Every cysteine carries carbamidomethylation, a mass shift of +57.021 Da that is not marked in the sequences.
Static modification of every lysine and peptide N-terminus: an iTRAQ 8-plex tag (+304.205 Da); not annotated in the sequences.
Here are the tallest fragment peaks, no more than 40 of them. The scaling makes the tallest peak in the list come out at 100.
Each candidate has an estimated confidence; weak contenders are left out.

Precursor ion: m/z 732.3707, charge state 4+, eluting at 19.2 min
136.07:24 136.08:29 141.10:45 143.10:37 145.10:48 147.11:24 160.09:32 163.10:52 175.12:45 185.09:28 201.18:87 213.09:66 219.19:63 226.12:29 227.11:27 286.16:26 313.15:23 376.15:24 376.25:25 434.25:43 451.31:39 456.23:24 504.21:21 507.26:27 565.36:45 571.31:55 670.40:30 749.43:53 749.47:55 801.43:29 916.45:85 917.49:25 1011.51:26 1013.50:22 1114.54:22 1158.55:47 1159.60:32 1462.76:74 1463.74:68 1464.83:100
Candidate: EHVMDPTPQFTSPDYQPSNK
ID confidence: strong, 90%
Other contenders: none close
PTMs: only the fixed ones; Molecular formula: C115[13C]14H196N32[15N]2O41S; Theoretical neutral mass: 2925.4428 Da; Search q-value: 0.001; From protein: Glucose and ribitol dehydrogenase (Ahy_A06g027410, A0A445CNJ4); Order not shown by the fragments: V3-M4, P8-Q16, P17-S18
Identified fragments:
* 136.08 = Y immonium
* 286.16 = b2++
* 376.15 = internal-PDY
* 434.25 = b1+
* 451.31 = y1+
* 504.21 = internal-PDYQ
* 507.26 = b6++
* 565.36 = y2+
* 571.31 = b2+
* 749.43 = y4+
* 801.43 = b4+
* 916.45 = b5+
* 1013.50 = b6+
* 1114.54 = b7+

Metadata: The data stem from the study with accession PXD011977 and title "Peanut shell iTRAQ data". The sample under study is from Arachis hypogaea. Experimental condition: run type: fraction series; material: shell; extract: high-pH reversed-phase peptide fraction; itraq channels: mixed treatment conditions. The protein sample was treated with trypsin for digestion. For these measurements the instrument was TripleTOF 5600.